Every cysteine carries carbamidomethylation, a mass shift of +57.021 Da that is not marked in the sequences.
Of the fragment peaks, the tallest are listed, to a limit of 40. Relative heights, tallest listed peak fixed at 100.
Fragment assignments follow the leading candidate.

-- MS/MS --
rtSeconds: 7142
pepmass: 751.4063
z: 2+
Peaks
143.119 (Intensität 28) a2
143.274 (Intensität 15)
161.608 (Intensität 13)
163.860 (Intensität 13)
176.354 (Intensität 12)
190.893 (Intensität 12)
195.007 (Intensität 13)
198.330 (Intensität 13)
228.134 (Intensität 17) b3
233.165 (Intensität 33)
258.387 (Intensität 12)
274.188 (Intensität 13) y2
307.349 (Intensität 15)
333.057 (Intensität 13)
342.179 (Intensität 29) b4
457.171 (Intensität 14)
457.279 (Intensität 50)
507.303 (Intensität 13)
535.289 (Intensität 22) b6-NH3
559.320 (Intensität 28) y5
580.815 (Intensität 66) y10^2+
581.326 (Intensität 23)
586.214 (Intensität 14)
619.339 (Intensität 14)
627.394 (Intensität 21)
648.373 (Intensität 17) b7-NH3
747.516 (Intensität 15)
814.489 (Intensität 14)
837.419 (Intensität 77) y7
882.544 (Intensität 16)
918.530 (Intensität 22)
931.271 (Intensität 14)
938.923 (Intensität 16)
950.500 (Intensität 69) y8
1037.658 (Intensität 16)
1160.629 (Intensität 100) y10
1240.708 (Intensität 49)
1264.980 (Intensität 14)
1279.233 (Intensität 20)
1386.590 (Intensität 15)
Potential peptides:
1) GLGNPLLYDGVERV: 0.90
PTMs: none | Intensity explained: 47% | Bond coverage: 6 of 13 | Observed mass: 1500.798 Da | Specificity: one end was not made by the enzyme | Stretches of unproven order: G1-G3, P5-L6, Y8-D9, G10-E12, R13-V14

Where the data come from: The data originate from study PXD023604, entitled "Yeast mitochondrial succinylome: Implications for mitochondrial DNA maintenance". Sample species: Saccharomyces cerevisiae. Recorded for this sample: material: mitochondria (mitoplasts); genotype: wild type; extract: anti-succinyllysine enrichment. Digested with trypsin. The mass spectrometer used was LTQ Orbitrap Elite, with HCD as the fragmentation method.